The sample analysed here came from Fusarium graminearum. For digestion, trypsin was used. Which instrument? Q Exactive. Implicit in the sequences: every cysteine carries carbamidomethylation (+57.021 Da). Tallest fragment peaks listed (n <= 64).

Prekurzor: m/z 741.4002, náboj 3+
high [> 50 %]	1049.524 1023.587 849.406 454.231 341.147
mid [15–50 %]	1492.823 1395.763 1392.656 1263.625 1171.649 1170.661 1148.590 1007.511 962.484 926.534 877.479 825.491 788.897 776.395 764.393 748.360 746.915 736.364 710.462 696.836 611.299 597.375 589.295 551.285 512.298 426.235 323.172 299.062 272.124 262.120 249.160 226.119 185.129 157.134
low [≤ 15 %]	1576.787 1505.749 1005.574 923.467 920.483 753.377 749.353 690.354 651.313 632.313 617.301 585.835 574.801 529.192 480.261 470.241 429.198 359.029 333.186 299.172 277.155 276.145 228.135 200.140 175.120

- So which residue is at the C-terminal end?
  Lysine [K].

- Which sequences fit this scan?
  IYPQDLPPQFPTDISHLLK (prob. 99%)

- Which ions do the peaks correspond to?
  249.16 (a2), 277.16 (b2), 323.17 (PPQ internal), 341.15 (PQD internal), 454.23 (PQDL internal), 470.24 (PPQF internal), 512.30 (y9^2), 551.29 (PQDLP internal), 585.84 (y10^2), 597.38 (y5), 617.30 (b5), 651.31 (PTDISH internal), 710.46 (y6), 746.92 (y13^2), 825.49 (y7), 926.53 (y8), 1005.57 (y9-18), 1023.59 (y9), 1170.66 (y10), 1395.76 (y12), 1492.82 (y13)
Apparently also in the isolation window: AAEFNIALEDVSITHMTFGR (3+), giving 175.12 (y1), 272.12 (b3), 480.26 (y4), 611.30 (y5), 748.36 (y6), 849.41 (y7), 1049.52 (y9), 1148.59 (y10), 1263.63 (y11), 1392.66 (y12), 1505.75 (y13), 1576.79 (y14)